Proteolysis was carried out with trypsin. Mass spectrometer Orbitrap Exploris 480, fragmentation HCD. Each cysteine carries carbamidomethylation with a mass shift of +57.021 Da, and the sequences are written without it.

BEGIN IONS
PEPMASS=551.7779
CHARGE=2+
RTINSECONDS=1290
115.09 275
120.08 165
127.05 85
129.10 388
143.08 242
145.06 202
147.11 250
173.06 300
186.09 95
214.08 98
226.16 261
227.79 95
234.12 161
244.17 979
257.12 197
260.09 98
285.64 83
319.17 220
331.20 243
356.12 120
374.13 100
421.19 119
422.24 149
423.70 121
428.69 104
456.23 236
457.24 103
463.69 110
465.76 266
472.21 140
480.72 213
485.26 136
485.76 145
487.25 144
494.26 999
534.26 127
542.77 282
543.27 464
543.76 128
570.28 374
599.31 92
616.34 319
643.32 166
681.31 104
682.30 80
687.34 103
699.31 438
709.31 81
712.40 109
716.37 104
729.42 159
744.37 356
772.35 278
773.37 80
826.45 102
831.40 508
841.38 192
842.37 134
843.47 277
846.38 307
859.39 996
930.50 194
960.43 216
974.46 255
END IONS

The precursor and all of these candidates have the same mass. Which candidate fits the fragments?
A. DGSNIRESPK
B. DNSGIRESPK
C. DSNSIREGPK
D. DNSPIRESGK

A, DGSNIRESPK.

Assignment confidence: confident, 99%
Ions assigned: y1-H2O at 129.10, a2 at 145.06, y1 at 147.11, b2 at 173.06, y2-H2O at 226.16, y2 at 244.17, b3 at 260.09, y3 at 331.20, b4-H2O at 356.12, b4 at 374.13, b8-H2O++ at 421.19, y7++ at 422.24, y8-NH3++ at 457.24, y8++ at 465.76, y9-H2O++ at 485.26, y9-H2O++ iso1 at 485.76, y9++ at 494.26, precursor-H2O++ at 542.77, precursor-NH3++ at 543.27, y5-NH3 at 599.31, y5 at 616.34, b6 at 643.32, y6-NH3 at 712.40, y6 at 729.42, a7 at 744.37, b7 at 772.35, y7-NH3 at 826.45, a8 at 831.40, b8-H2O at 841.38, b8-NH3 at 842.37, y7 at 843.47, b8 at 859.39, y8 at 930.50
Another precursor seems to contribute: AANFENHSGR (2+, m/z 551.76): b2 at 143.08, b3 at 257.12, y3 at 319.17, y4 at 456.23, y5 at 570.28, y6 at 699.31, y7 at 846.38, y8 at 960.43